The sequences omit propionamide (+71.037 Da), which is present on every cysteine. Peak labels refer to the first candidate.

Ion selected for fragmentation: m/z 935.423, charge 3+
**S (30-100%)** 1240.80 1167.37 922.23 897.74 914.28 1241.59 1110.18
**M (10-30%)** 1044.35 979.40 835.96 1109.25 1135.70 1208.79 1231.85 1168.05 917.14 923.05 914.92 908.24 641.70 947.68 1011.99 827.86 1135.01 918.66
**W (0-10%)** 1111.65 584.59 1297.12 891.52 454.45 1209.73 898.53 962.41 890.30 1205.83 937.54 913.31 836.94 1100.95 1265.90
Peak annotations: 584.59 y5 | 454.45 y8 2+ +HGE | 835.96 y15 2+ | 922.23 y17 2+ +GD | 979.40 y18 2+ +D | 1044.35 y19 2+ +E | 1167.37 y21 2+ +DM | 1240.80 y22 2+ +F | 1297.12 y23 2+ +I | 897.74 y24 3+ +P | 962.41 b9
Candidate: GGPIFDMEDGDM[+15.9949]EIGM[+15.9949]GIHGEPGVRR
Confidence: high
Cleavages seen: 10 of 25 | From protein: Dihydroxyacetone kinase subunit DhaK (CPZ25_014550, A0A4P9CD33) | Position in protein: 204-229 | Precursor neutral mass: 2803.247 Da | Stretches of unproven order: D6-M7, G10-D11, M12-I18, H19-E21, P22-R26

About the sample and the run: This sample is of Eubacterium maltosivorans origin. Eubacterium maltosivorans, a human intestinal acetogen, was grown on lactate plus acetate, on H2/CO2, or on glucose to find proteins involved in lactate use and in the Wood-Ljungdahl pathway. Cell proteomes from each growth condition (three biological replicates each) were compared. Conditions of this sample: material: cells; time: late exponential phase. The proteins had been digested by trypsin. Which instrument and fragmentation? LTQ Orbitrap and CID. Fragments were measured at unit resolution, so match them within 0.5 m/z.